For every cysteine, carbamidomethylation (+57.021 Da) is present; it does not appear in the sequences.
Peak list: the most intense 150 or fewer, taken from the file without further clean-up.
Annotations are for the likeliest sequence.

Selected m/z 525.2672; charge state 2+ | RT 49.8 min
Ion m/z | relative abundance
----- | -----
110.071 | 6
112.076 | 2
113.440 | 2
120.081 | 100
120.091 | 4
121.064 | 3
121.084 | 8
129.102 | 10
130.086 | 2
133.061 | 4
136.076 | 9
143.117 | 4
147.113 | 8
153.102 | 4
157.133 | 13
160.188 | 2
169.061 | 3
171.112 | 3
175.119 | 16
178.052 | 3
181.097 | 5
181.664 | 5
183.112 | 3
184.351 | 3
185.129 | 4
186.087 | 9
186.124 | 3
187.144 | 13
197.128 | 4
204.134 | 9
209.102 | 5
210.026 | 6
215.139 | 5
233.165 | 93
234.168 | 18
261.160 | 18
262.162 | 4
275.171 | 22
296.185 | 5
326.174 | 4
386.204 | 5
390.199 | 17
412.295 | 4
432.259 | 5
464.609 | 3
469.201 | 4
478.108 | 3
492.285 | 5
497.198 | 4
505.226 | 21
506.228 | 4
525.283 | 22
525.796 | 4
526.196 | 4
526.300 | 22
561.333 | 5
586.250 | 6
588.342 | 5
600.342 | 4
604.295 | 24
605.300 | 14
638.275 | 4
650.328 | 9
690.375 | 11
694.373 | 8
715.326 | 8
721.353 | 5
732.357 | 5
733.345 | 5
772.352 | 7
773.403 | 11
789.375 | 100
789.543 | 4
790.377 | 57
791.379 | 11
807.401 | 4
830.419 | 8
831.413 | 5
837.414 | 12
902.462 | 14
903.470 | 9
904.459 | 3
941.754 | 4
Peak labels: {"147.113": "y1 +K", "204.134": "y2 +G", "275.171": "y3 +A", "390.199": "y4 +D", "505.226": "y5 +D", "604.295": "y6 +V", "732.357": "y7 +Q", "789.375": "y8 +G", "902.462": "y9 +L", "261.160": "b2 +FL", "129.102": "y1-H2O", "130.086": "y1-NH3", "186.124": "y2-H2O", "715.326": "y7-NH3", "772.352": "y8-NH3", "233.165": "a2", "143.117": "internal LG-CO", "171.112": "internal LG", "186.087": "internal GQ", "120.081": "imm. F", "121.084": "imm. F iso1", "234.168": "a2 iso1", "262.162": "b2 iso1", "506.228": "y5 iso1", "605.300": "y6 iso1", "790.377": "y8 iso1", "791.379": "y8 iso2", "903.470": "y9 iso1"}
Proposed sequence: FLGQVDDAGK
Estimated probability: 0.99
Alternatives: none in contention
Mods: none; Formula: C46H72N12O16; Monoisotopic mass: 1048.5189 Da; Precursor error: +0.9 ppm; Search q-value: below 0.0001; Protein: Phosphatidyl-myo-inositol mannosyltransferase (pimA, P9WMZ5)

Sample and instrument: The specimen is from Mycobacterium tuberculosis H37Rv. The protein sample was treated with trypsin for digestion. Acquisition instrument: Orbitrap Eclipse.